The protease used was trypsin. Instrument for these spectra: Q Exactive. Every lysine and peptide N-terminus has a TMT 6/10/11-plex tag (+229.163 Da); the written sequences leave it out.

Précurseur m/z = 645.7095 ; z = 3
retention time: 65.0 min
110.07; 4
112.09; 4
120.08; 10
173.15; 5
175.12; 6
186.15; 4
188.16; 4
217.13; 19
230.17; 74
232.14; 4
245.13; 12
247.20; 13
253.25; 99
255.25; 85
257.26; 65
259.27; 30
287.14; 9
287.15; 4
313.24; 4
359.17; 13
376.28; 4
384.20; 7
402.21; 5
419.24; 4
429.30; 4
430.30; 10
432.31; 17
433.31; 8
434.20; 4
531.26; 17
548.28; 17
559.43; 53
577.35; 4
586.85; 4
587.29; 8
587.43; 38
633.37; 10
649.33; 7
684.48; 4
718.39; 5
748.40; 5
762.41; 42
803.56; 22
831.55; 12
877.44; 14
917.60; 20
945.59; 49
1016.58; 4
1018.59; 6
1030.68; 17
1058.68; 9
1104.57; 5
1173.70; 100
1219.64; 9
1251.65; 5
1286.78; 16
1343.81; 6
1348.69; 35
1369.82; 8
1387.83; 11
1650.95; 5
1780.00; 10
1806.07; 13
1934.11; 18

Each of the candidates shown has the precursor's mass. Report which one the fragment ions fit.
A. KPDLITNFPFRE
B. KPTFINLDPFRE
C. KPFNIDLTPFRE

Choice C, KPFNIDLTPFRE. Per candidate, the matched b and y ions number 6 for A, 6 for B and 15 for C.

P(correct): 99%
Marked peaks:
112.09 R-NH3 immonium
120.08 F immonium
217.13 int. PF-CO
230.17 intact tag
245.13 int. PF
287.14 y2-NH3
359.17 int. PFN
434.20 y3-NH3
531.26 y4-NH3
548.28 y4
559.43 a1
587.29 int. PFNID
587.43 b1
649.33 y5
684.48 b2
762.41 y6
803.56 a3
831.55 b3
877.44 y7
917.60 a4
945.59 b4
1030.68 a5
1058.68 b5
1104.57 y9
1173.70 b6
1251.65 y10
1286.78 b7
1348.69 y11
1369.82 b8-H2O
1387.83 b8